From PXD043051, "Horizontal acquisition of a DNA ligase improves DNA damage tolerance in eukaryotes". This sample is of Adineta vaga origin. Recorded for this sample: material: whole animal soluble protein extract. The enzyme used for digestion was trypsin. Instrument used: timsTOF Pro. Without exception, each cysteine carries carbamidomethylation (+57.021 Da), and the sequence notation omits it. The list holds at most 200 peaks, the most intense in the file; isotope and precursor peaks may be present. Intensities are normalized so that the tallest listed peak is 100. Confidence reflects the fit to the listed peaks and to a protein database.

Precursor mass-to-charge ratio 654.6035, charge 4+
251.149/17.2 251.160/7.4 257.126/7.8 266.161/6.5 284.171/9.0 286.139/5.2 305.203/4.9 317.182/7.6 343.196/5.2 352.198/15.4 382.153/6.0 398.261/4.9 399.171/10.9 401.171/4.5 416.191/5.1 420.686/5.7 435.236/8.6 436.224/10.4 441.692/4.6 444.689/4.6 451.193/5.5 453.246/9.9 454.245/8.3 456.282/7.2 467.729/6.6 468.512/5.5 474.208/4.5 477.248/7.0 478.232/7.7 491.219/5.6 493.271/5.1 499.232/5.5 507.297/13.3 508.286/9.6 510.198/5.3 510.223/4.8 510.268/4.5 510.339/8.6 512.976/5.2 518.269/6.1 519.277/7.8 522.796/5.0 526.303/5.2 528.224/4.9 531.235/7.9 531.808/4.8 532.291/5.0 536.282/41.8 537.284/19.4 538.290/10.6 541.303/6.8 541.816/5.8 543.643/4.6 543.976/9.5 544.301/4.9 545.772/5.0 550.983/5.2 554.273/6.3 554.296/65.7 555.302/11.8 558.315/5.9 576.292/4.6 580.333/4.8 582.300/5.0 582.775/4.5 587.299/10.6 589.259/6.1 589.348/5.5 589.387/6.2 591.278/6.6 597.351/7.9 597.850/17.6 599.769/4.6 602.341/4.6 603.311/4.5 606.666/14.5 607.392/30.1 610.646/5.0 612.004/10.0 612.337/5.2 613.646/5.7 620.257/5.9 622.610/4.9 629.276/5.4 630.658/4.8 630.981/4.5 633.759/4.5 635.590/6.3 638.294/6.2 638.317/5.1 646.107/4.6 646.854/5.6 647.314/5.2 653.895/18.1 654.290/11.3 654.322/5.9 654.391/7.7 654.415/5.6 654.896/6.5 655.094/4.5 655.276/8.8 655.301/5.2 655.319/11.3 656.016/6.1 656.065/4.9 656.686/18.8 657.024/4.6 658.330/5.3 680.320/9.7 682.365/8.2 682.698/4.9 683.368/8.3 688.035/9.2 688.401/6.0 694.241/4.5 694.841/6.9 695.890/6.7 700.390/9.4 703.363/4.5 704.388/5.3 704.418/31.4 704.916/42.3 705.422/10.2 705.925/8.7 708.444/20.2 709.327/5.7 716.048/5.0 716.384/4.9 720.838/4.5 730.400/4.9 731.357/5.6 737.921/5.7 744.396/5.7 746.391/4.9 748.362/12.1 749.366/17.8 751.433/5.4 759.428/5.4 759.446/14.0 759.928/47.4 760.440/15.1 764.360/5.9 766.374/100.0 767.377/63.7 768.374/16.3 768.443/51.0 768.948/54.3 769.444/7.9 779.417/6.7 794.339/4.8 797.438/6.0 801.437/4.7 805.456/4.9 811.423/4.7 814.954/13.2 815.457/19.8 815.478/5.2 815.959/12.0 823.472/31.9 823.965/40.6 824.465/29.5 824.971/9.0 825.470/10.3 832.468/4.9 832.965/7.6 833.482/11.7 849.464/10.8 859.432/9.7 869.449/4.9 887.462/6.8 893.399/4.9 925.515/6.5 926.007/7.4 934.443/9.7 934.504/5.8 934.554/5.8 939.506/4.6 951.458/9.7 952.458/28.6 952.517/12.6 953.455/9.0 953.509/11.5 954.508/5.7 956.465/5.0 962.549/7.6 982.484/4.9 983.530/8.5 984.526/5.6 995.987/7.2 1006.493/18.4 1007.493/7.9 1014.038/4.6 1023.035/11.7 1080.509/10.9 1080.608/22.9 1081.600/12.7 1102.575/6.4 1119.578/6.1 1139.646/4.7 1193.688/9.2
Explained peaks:
y2: 284.171
y4: 510.339
y5: 607.392
y6: 708.444
y7: 823.472
y8: 952.517
y9: 1080.608
y10: 1193.688
y10^2+: 597.351
y12^2+: 704.418
y13^2+: 768.443
y14^2+: 832.468
y15^2+: 925.515
y17^3+: 688.035
b2: 251.149
b3: 352.198
b4: 453.246
b5: 554.296
b7: 766.374
b8: 952.458
b9: 1080.509
y2-H2O: 266.161
y7-H2O: 805.456
y8-H2O: 934.504
y9-H2O^2+: 531.808
y9-NH3^2+: 532.291
y12-NH3^2+: 695.890
y13-H2O^2+: 759.446
y13-NH3^2+: 759.928
y14-NH3^2+: 823.965
y17-NH3^2+: 1023.035
b4-H2O: 435.236
b5-H2O: 536.282
b7-H2O: 748.362
b8-H2O: 934.443
b8-H2O^2+: 467.729
b17-H2O^2+: 995.987
int QQ: 257.126
int QTI: 343.196
int QTIL: 456.282
b5-H2O iso1: 537.284
b5-H2O iso2: 538.290
b5 iso1: 555.302
y12^2+ iso1: 704.916
y12^2+ iso2: 705.422
y12^2+ iso3: 705.925
b7 iso1: 767.377
b7 iso2: 768.374
y13^2+ iso1: 768.948
y13^2+ iso2: 769.444
y14-NH3^2+ iso1: 824.465
y14-NH3^2+ iso2: 824.971
y14-NH3^2+ iso3: 825.470
y14^2+ iso1: 832.965
b8 iso1: 953.455
Top candidate: LHTTTPDWQQTILKEDTPLIHK
How sure: 0.99
Chemical formula: C118H187N31O36; Cleavages seen: 16 of 21; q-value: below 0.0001; Order taken from the database: L1-H2, P6-D7, T11-I12, H21-K22